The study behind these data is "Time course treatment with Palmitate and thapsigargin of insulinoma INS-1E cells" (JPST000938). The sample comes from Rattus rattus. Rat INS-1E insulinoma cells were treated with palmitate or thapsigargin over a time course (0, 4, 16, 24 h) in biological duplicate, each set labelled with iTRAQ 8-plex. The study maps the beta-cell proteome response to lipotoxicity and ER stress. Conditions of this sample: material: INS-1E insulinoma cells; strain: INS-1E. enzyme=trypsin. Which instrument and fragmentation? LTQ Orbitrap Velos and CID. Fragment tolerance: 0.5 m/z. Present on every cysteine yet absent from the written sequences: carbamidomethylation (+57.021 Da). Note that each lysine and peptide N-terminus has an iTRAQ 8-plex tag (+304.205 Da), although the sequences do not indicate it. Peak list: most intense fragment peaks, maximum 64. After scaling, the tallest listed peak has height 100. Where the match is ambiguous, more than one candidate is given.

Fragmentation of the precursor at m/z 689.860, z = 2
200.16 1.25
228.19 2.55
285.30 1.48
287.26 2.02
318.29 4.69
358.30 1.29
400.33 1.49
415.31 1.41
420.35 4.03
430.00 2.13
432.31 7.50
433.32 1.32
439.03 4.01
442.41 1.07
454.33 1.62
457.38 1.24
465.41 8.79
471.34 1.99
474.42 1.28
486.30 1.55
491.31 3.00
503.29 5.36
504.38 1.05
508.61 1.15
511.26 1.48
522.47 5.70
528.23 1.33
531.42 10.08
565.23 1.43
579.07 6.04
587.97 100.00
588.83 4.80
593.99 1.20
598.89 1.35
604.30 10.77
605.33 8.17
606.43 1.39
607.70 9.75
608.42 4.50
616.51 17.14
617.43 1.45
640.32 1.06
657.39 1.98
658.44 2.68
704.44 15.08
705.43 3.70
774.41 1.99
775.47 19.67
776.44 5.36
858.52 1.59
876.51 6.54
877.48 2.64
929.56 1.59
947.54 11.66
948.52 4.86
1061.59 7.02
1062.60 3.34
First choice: DANVATANLGE (prob. 0.99)
Chemical formula: C50[13C]7H95N16[15N]O22; Theoretical neutral mass: 1377.7043 Da; Explained intensity: 38%; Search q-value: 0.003; Peptide ends: one end was not made by the enzyme; Order taken from the database: L9-E11
Annotated peaks:
200.16 1.25 [?]
228.19 2.55 [?]
285.30 1.48 [?]
287.26 2.02 [?]
318.29 4.69 [y3]
358.30 1.29 [?]
400.33 1.49 [?]
415.31 1.41 [?]
420.35 4.03 [b1]
430.00 2.13 [?]
432.31 7.50 [y4]
433.32 1.32 [y4 isotope]
439.03 4.01 [?]
442.41 1.07 [?]
454.33 1.62 [?]
457.38 1.24 [?]
465.41 8.79 [?]
471.34 1.99 [?]
474.42 1.28 [?]
486.30 1.55 [?]
491.31 3.00 [b2]
503.29 5.36 [y5]
504.38 1.05 [y5 isotope]
508.61 1.15 [?]
511.26 1.48 [?]
522.47 5.70 [?]
528.23 1.33 [?]
531.42 10.08 [?]
565.23 1.43 [?]
579.07 6.04 [?]
587.97 100.00 [?]
588.83 4.80 [?]
593.99 1.20 [?]
598.89 1.35 [?]
604.30 10.77 [y6]
605.33 8.17 [b3]
606.43 1.39 [b3 isotope]
607.70 9.75 [?]
608.42 4.50 [?]
616.51 17.14 [?]
617.43 1.45 [?]
640.32 1.06 [?]
657.39 1.98 [?]
658.44 2.68 [y7-NH3]
704.44 15.08 [b4]
705.43 3.70 [b4 isotope]
774.41 1.99 [?]
775.47 19.67 [b5]
776.44 5.36 [b5 isotope]
858.52 1.59 [?]
876.51 6.54 [b6]
877.48 2.64 [b6 isotope]
929.56 1.59 [?]
947.54 11.66 [b7]
948.52 4.86 [b7 isotope]
1061.59 7.02 [b8]
1062.60 3.34 [b8 isotope]